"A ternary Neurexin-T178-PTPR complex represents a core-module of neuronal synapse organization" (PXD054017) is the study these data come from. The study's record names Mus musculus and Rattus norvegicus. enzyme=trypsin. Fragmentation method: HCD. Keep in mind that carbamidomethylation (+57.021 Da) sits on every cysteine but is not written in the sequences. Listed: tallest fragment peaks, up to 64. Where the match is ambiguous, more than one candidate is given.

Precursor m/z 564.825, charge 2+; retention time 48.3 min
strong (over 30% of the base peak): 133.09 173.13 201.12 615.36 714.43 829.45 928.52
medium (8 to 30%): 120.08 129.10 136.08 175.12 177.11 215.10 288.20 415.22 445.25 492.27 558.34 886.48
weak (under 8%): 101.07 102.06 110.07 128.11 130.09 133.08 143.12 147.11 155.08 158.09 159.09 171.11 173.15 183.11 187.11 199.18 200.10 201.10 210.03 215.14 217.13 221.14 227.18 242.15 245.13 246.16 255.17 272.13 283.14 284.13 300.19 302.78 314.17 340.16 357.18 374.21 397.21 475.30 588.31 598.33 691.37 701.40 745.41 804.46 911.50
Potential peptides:
1. SIVDVGLAQAR 0.99
Elemental formula: C48H85N15O16 | Theoretical neutral mass: 1127.6299 Da | Bonds covered: 9 of 10 | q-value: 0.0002 | Measured neutral mass: 1127.635 Da
Peak labels: y1 (175.12), y2 (246.16), y3 (374.21), y4 (445.25), y5 (558.34), y6 (615.36), y7 (714.43), y8 (829.45), y9 (928.52), b2 (201.12), b3 (300.19), b4 (415.22), y1-NH3 (158.09), y6-NH3 (598.33), y9-NH3 (911.50), b2-H2O (183.11), b4-H2O (397.21), a2 (173.13), int GL-CO (143.12), int GL (171.11), int VD-CO (187.11), int AQ (200.10), int VD (215.10), int GLA (242.15), int DVG (272.13), int VDV (314.17), immonium Q (101.07)